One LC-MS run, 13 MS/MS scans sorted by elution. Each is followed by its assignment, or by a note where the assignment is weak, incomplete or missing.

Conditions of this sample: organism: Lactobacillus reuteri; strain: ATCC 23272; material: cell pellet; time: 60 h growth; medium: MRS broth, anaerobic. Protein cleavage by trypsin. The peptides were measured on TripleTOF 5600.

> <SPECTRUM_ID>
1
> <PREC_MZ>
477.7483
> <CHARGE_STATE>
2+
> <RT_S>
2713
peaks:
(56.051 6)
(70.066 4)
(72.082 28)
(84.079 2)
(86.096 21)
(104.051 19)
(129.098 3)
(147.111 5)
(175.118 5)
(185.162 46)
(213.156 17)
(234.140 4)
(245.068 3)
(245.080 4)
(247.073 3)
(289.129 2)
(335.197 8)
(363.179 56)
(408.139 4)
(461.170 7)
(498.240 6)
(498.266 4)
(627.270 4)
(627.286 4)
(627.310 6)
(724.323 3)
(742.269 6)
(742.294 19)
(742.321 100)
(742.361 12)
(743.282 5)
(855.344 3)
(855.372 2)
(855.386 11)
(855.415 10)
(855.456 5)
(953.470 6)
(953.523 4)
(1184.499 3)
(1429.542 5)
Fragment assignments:
mz,ion
72.082,Imm-V
84.079,Imm-K-NH3
86.096,Imm-L/I
147.111,y1
185.162,a2
213.156,b2
234.140,y2
245.080,int(DE)
335.197,y3
408.139,int(DEY)
498.266,y4
627.310,y5
724.323,y6-H2O
742.321,y6
855.415,y7
Possible identities:
* VIDEYTSK (confidence 99%)

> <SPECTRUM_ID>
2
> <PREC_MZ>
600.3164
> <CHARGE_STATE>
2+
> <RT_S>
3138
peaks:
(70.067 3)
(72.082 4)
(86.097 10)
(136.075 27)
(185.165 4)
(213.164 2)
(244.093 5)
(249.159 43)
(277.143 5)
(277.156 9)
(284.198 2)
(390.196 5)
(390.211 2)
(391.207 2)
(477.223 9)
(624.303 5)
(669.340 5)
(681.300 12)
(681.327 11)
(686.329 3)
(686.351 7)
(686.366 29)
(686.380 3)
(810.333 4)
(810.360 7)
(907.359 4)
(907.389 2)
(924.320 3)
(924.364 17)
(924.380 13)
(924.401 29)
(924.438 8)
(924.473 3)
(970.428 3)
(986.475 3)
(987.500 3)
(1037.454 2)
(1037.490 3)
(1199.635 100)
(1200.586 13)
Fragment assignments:
mz,ion
70.067,Imm-P
72.082,Imm-V
86.097,Imm-L/I
185.165,a2
213.164,b2
669.340,y5-NH3
686.351,y5
970.428,y8-NH3
987.500,y8
1199.635,prec
Possible identities:
* VLSVDPERER (confidence 60%)
Likely interfering peptide: YLNEGFSGGEK [z=2] - b2 277.156, y4 390.196, y5 477.223, y6 624.303, y7 681.327, y8 810.360, y9 924.401, y10 1037.490

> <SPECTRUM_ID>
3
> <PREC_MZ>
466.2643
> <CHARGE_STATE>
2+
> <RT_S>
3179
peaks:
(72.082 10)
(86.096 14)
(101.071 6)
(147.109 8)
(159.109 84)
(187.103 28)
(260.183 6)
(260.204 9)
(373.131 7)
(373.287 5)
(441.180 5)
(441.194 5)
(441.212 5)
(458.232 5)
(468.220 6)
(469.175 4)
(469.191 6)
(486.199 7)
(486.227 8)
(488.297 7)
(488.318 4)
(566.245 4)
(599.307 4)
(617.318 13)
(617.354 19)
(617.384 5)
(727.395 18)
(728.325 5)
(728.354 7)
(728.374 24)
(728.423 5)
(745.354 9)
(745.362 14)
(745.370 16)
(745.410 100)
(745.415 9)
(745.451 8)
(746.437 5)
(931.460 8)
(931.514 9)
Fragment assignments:
mz,ion
72.082,Imm-V
86.096,Imm-L/I
101.071,Imm-Q
147.109,y1
159.109,a2
187.103,b2
260.204,y2
373.131,int(QED)
373.287,y3
486.227,int(QEDI)
488.318,y4
617.354,y5
727.395,y6-H2O
728.374,y6-NH3
745.410,y6
931.514,prec
Possible identities:
* SVQEDIIK (confidence 99%)

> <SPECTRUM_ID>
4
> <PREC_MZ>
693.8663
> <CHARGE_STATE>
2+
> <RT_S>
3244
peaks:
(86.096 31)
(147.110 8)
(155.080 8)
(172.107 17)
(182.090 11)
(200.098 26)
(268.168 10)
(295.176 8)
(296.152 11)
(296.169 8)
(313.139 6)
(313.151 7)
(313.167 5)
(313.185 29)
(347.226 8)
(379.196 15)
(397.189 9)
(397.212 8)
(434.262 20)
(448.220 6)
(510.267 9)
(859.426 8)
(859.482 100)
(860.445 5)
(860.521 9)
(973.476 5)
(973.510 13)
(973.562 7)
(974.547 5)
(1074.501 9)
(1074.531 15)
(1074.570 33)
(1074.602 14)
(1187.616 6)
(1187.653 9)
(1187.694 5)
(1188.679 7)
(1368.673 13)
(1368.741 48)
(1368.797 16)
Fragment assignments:
mz,ion
86.096,Imm-L/I
147.110,y1
172.107,a2
182.090,b2-H2O
295.176,b3-H2O
313.151,int(TNP)
313.185,b3
347.226,y3
434.262,y4
510.267,b5-H2O
859.482,y8
1074.570,y10
1187.653,y11
Possible identities:
* QAITNPNTISSIK (confidence 99%)

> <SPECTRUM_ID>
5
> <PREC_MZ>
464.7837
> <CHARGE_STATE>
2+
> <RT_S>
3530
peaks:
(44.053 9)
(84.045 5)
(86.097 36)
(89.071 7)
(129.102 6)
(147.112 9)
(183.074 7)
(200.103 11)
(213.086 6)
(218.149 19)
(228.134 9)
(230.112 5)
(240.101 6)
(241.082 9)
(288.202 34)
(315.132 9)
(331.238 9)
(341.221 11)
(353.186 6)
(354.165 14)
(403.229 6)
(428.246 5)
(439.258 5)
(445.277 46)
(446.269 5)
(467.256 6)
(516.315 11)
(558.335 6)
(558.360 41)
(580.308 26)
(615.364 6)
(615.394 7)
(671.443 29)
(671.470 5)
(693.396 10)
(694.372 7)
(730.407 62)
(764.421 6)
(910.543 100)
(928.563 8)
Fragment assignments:
mz,ion
84.045,Imm-E-H2O
86.097,Imm-L/I
129.102,y1-H2O
147.112,y1
218.149,y2
228.134,int(LN)
230.112,a2
240.101,b2-H2O
241.082,b2-NH3
331.238,y3
341.221,int(LLN)
353.186,b3-H2O
354.165,b3-NH3
428.246,y4-NH3
445.277,y4
467.256,b4-NH3
558.360,y5
580.308,b5-H2O
671.443,y6
693.396,b6-H2O
694.372,b6-NH3
764.421,b7-H2O
Possible identities:
* QELLNIAK (confidence 99%)
Likely interfering peptide: AQDVLDIR [z=2] - b2 200.103, y2 288.202, b3 315.132, y3 403.229, y4 516.315, y6 730.407

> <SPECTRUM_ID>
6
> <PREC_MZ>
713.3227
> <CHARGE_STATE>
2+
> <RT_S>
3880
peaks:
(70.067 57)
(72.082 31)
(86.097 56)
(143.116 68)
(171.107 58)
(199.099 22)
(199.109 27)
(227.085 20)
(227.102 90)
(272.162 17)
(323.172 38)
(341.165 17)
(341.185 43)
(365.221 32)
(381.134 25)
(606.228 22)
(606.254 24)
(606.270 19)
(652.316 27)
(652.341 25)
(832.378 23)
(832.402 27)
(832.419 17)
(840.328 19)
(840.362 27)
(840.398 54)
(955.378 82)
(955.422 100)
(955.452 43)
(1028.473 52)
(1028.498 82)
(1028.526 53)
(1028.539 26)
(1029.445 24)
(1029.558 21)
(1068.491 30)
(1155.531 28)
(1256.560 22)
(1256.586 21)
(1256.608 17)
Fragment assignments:
mz,ion
70.067,Imm-P
72.082,Imm-V
86.097,Imm-L/I
381.134,b4-NH3
652.316,y5-NH3
832.402,y6
1028.526,y8
Possible identities:
* GNPEPVYMDIYK (confidence 60%)
Likely interfering peptide: AVTSIDGMTADFAK [z=2] - b3 272.162, y3 365.221, y8 840.398, y9 955.422, y10 1068.491, y11 1155.531, y12 1256.586

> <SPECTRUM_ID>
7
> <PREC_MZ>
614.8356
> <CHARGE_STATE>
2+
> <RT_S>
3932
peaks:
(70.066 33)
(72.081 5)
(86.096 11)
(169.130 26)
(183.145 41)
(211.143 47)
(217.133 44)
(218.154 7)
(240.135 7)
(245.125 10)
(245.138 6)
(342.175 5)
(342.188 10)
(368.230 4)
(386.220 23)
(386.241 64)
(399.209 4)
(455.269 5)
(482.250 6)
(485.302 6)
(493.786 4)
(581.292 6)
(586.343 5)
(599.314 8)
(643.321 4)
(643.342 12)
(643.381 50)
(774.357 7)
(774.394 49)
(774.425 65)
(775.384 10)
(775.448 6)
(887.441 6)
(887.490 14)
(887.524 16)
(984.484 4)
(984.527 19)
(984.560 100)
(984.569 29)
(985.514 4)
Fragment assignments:
mz,ion
70.066,Imm-P
72.081,Imm-V
86.096,Imm-L/I
211.143,int(PL)
217.133,a2
218.154,y2
240.135,int(PAA)
245.138,b2
342.188,b3
368.230,y4-H2O
386.241,y4
399.209,int(PLMG)
455.269,b4
485.302,y5
586.343,y6
643.321,b6
643.381,y7
774.425,y8
887.490,y9
984.560,y10
Possible identities:
* LMPLMGTVPAAK (confidence 99%)

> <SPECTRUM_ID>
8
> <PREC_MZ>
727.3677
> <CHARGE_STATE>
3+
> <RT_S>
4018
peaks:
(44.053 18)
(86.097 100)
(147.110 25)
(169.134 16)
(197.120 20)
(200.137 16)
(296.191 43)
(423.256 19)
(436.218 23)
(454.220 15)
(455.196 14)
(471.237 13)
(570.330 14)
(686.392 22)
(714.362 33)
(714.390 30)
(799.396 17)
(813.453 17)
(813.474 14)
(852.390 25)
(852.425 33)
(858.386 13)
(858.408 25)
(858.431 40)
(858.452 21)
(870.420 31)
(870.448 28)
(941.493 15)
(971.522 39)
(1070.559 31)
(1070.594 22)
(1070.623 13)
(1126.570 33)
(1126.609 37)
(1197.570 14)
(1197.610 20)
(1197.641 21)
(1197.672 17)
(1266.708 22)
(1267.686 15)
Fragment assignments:
mz,ion
86.097,Imm-L/I
147.110,y1
200.137,a2
423.256,y3
454.220,b5-NH3
455.196,int(YQY)
570.330,b6
714.390,y5
799.396,b9
813.453,y6
852.425,b10-H2O
870.420,b10
941.493,y7
1126.570,y9
1197.641,y10
Possible identities:
* QVATAVGDGAIAGQQVYQYIK (confidence 99%)

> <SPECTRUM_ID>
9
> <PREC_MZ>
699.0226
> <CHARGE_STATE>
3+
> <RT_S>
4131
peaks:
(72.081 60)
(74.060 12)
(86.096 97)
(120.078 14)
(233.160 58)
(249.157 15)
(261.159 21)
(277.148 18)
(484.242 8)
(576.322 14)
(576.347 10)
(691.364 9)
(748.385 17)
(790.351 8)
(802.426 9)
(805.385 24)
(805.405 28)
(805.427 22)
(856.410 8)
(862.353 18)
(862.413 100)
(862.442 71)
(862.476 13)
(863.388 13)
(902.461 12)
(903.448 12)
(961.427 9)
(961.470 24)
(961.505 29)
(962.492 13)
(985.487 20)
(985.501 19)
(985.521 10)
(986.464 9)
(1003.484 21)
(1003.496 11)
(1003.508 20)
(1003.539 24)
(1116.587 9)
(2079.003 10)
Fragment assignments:
mz,ion
72.081,Imm-V
74.060,y1 2+
86.096,Imm-L/I
120.078,a1
233.160,a2
261.159,b2
576.347,y6
691.364,y7
748.385,b7
805.405,y9
862.413,y10
902.461,b9-H2O
961.505,y11
1003.508,b10-H2O
1116.587,b11-H2O
Possible identities:
* FLGTLTDATTIVGGGDSTAAVK (confidence 90%)

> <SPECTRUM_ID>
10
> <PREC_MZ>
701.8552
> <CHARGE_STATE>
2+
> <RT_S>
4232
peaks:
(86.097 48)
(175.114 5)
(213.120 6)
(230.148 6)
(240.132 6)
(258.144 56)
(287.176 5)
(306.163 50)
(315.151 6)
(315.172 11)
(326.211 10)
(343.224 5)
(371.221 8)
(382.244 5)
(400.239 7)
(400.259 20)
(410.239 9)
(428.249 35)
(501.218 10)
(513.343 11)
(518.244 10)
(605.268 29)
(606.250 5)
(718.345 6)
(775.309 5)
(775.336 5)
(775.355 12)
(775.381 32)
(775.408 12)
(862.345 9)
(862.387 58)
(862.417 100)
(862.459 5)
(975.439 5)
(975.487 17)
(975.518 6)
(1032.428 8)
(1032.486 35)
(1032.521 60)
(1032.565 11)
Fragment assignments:
mz,ion
86.097,Imm-L/I
175.114,y1
230.148,a3
240.132,b3-H2O
258.144,b3
306.163,y2
371.221,b4
400.259,a5
410.239,b5-H2O
428.249,b5
501.218,y4-NH3
518.244,y4
605.268,y5
718.345,y6
775.381,y7
862.417,y8
975.487,y9
1032.521,y10
Possible identities:
* SGLLGISGISPDMR (confidence 95%)

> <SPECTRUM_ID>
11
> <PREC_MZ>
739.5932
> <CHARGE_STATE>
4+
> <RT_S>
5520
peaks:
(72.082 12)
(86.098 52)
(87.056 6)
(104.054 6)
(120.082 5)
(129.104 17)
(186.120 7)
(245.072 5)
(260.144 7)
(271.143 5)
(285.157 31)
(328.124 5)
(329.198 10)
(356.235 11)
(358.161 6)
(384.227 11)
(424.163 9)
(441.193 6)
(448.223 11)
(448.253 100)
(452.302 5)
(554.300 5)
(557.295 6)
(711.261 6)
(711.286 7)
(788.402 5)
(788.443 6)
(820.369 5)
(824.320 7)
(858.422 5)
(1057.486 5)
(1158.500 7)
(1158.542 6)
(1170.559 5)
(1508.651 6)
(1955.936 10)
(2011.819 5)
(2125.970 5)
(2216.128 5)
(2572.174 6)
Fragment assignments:
mz,ion
72.082,Imm-V
86.098,Imm-L/I
87.056,Imm-N
104.054,Imm-M
120.082,Imm-F
129.104,y1-H2O
245.072,int(DE)
260.144,int(MK)
271.143,int(GNV)
285.157,b3
356.235,a4
358.161,int(LDE)
384.227,b4
424.163,int(DHGN)
441.193,int(PDDL)
448.253,y4
820.369,y22 3+
1057.486,y10
1158.500,y11
1955.936,y18
2572.174,y23
Possible identities:
* LGNVLDEMKPDDLLMITADHGNDPGFK (confidence 90%)

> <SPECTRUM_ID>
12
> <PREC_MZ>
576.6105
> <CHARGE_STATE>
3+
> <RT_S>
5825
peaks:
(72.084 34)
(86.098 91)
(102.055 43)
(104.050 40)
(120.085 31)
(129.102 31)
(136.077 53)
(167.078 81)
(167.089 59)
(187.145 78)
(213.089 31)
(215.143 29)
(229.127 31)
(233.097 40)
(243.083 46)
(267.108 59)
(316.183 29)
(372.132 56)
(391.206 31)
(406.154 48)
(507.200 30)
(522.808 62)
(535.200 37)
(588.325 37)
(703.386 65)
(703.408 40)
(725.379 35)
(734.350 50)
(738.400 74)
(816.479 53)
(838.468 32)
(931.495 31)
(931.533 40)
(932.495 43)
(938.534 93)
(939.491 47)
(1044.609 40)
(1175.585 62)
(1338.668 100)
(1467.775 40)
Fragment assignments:
mz,ion
86.098,Imm-L/I
102.055,a1
104.050,Imm-M
129.102,y1-H2O
136.077,Imm-Y
233.097,a2
243.083,b2-H2O
372.132,b3-H2O
522.808,y9 2+
535.200,b4-H2O
588.325,y10 2+
703.408,y6
725.379,y12-H2O 2+
734.350,y12 2+
816.479,y7
931.495,y8
1044.609,y9
1338.668,y11
1467.775,y12
Possible identities:
* EMEYMLDLAEDLKK (confidence 99%)

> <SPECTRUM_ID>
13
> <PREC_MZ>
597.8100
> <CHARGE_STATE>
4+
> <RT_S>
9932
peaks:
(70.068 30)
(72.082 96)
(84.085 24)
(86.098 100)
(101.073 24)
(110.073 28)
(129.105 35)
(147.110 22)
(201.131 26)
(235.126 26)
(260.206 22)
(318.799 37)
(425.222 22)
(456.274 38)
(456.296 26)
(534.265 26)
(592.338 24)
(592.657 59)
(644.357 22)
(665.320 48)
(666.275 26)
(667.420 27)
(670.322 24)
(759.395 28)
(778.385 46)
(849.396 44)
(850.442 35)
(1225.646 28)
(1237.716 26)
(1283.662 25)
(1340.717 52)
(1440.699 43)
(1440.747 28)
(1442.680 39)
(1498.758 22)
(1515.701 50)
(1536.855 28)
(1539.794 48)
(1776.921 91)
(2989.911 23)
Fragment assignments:
mz,ion
70.068,Imm-P
72.082,Imm-V
86.098,Imm-L/I
101.073,Imm-Q
110.073,Imm-H
129.105,y1-H2O
147.110,y1
235.126,b2
425.222,b8 2+
534.265,b5
665.320,b6
670.322,y14 2+
778.385,b7
849.396,b8
1225.646,y12
1440.747,y15
1539.794,y16
1776.921,b18-H2O
Possible identities:
* HPDIAMLAVTGGPAVVHQAMTSGK (confidence 90%)